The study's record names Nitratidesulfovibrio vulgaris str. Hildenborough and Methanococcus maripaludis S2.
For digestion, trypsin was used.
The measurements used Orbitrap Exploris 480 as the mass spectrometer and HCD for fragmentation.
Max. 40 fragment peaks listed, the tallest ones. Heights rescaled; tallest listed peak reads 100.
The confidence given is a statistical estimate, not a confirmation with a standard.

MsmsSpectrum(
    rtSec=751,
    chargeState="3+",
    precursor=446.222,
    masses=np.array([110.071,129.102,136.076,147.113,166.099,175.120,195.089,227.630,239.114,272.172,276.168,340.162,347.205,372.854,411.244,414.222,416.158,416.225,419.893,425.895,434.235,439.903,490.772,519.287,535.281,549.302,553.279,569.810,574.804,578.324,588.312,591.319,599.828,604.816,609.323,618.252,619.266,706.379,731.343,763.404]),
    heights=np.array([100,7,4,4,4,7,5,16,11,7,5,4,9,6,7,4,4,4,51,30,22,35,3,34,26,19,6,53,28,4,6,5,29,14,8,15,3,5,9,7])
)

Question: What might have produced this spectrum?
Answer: TTHYDIATSATR [0.99]

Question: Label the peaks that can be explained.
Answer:
110.071,imm H
136.076,imm Y
175.120,y1
276.168,y2
340.162,b3
347.205,y3
416.158,internal HYD
416.225,y4-H2O
434.235,y4
535.281,y5
588.312,y6-H2O
618.252,b5
731.343,b6

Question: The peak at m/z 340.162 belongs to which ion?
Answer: The m/z 340.162 peak is b3, meaning the first 3 residues (TTH), charge 1+.

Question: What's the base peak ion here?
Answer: You are looking at imm H at m/z 110.071, which corresponds to the immonium ion of histidine.